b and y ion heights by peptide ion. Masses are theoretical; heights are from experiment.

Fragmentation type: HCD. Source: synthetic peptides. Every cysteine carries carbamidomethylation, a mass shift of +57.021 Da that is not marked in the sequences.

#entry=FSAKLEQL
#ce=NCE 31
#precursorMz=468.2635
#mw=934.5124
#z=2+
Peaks
804.425|13% (b7)
788.451|60% (y7)
701.419|38% (y6)
676.366|41% (b6)
630.382|34% (y5)
547.324|33% (b5)
434.240|17% (b4)
389.203|39% (y3)
260.160|14% (y2)
235.108|36% (b2)
132.102|100% (y1)
END

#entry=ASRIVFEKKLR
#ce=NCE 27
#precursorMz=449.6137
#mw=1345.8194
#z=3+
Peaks
931.536|6% (b8)
820.504|12% (y6)
803.441|69% (b7)
674.398|44% (b6)
673.436|25% (y5)
638.398|12% (y10^2+)
586.861|12% (b10^2+)
544.393|50% (y4)
530.319|12% (b9^2+)
527.330|50% (b5)
428.262|19% (b4)
416.298|100% (y3)
410.756|19% (y6^2+)
337.221|12% (y5^2+)
288.203|31% (y2)
272.700|75% (y4^2+)
208.653|6% (y3^2+)
175.119|12% (y1)
END

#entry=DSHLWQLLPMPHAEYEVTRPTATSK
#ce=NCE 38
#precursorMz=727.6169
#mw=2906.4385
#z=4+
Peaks
1686.845|8% (y15)
1452.733|42% (y13)
1381.696|30% (y12)
1252.653|29% (y11)
1090.568|11% (b9)
1089.590|9% (y10)
993.515|16% (b8)
960.547|19% (y9)
957.973|14% (y17^2+)
880.431|61% (b7)
861.479|19% (y8)
843.926|52% (y15^2+)
795.400|43% (y14^2+)
767.347|66% (b6)
726.870|21% (y13^2+)
639.289|27% (b5)
626.830|9% (y11^2+)
604.330|19% (y6)
562.953|11% (y15^3+)
530.602|21% (y14^3+)
453.209|58% (b4)
340.125|100% (b3)
335.193|13% (y3)
254.149|11% (y7^3+)
234.145|16% (y2)
147.113|58% (y1)
END

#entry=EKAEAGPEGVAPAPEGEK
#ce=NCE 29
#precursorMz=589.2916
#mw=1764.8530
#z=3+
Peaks
1039.505|6% (b11)
968.468|16% (b10)
954.489|3% (y10)
869.400|30% (b9)
812.378|6% (b8)
798.399|29% (y8)
727.362|100% (y7)
630.309|12% (y6)
586.283|6% (b6)
559.272|38% (y5)
529.262|3% (b5)
520.256|2% (b11^2+)
484.738|5% (b10^2+)
458.225|2% (b4)
435.204|10% (b9^2+)
406.693|2% (b8^2+)
399.703|12% (y8^2+)
364.185|39% (y7^2+)
333.177|4% (y3)
329.182|3% (b3)
280.140|3% (y5^2+)
258.145|3% (b2)
147.113|11% (y1)
END

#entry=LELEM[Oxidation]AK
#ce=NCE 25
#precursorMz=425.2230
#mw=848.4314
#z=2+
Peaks
736.355|36% (y6)
607.312|100% (y5)
494.228|14% (y4)
365.185|6% (y3)
356.218|1% (b3)
304.160|2% (y5^2+)
243.134|48% (b2)
218.150|2% (y2)
END

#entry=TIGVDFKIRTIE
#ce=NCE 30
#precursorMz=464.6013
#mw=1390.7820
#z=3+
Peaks
1021.568|12% (y8)
906.541|9% (y7)
874.503|2% (b8)
759.472|17% (y6)
645.874|13% (y11^2+)
631.377|26% (y5)
589.332|100% (y10^2+)
560.822|6% (y9^2+)
518.293|10% (y4)
515.806|7% (b9^2+)
511.287|16% (y8^2+)
453.774|22% (y7^2+)
437.755|2% (b8^2+)
380.240|8% (y6^2+)
272.160|2% (b3)
215.139|12% (b2)
148.060|10% (y1)
END

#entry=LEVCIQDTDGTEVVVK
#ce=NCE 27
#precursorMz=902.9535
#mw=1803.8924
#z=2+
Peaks
1562.773|8% (y14)
1463.705|32% (y13)
1361.589|6% (b12)
1303.674|60% (y12)
1190.590|100% (y11)
1074.477|6% (b9)
1062.531|68% (y10)
947.504|35% (y9)
858.403|6% (b7)
846.457|16% (y8)
781.890|23% (y14^2+)
743.376|5% (b6)
732.356|18% (y13^2+)
674.408|7% (y6)
652.341|4% (y12^2+)
615.317|14% (b5)
573.361|7% (y5)
502.233|32% (b4)
444.318|7% (y4)
345.250|19% (y3)
342.202|29% (b3)
246.181|14% (y2)
243.134|68% (b2)
147.113|11% (y1)
END

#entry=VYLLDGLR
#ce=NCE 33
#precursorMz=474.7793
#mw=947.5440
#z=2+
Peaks
849.483|100% (y7)
686.420|20% (y6)
573.336|12% (y5)
460.251|5% (y4)
345.224|6% (y3)
288.203|6% (y2)
263.139|8% (b2)
175.119|28% (y1)
END

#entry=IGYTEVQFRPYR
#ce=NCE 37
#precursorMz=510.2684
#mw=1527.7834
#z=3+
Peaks
1094.574|1% (y8)
965.532|2% (y7)
866.463|2% (y6)
738.405|2% (y5)
708.357|100% (y11^2+)
679.846|26% (y10^2+)
598.315|39% (y9^2+)
591.336|2% (y4)
547.785|14% (b9^2+)
483.269|20% (y7^2+)
435.235|17% (y3)
433.735|3% (y6^2+)
369.706|2% (y5^2+)
175.119|17% (y1)
171.113|8% (b2)
END

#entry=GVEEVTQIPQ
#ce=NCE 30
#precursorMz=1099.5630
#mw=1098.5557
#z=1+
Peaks
856.441|52% (b8)
743.357|39% (b7)
615.298|34% (b6)
514.251|63% (b5)
415.182|56% (b4)
357.213|13% (y3)
286.140|16% (b3)
244.129|100% (y2)
157.097|10% (b2)
END

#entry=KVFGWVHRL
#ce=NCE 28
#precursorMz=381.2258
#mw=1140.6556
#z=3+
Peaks
914.500|14% (y7)
767.431|54% (y6)
710.410|15% (y5)
618.340|11% (b5)
524.330|55% (y4)
507.288|13% (y8^2+)
457.753|35% (y7^2+)
432.261|4% (b4)
425.262|100% (y3)
384.219|19% (y6^2+)
375.239|2% (b3)
355.708|8% (y5^2+)
288.203|13% (y2)
262.669|9% (y4^2+)
228.171|1% (b2)
213.135|16% (y3^2+)
132.102|5% (y1)
END